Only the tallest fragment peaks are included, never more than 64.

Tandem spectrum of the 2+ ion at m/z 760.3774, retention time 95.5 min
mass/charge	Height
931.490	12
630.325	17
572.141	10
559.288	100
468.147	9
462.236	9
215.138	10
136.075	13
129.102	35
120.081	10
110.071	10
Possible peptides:
  LTNEMTSLAPPSMK (prob. 0.90)
PTMs: none; Monoisotopic mass: 1518.7422 Da; Bond coverage: 5 of 13; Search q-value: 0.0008; Protein: Actin-2 (ACT2, Q4YU79); Location: 314-327; Taxon: Plasmodium berghei; Observed mass: 1518.740 Da; Residues the ladder does not order: L1-T2, N3-M5, T6-L8, P11-K14
What each peak is: y5 = 559.288; y1-H2O = 129.102; y6 = 630.325; y9 = 931.490; b2 = 215.138; y4 = 462.236

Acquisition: Enzymatic digestion was performed using trypsin. The instrument was Q Exactive Plus.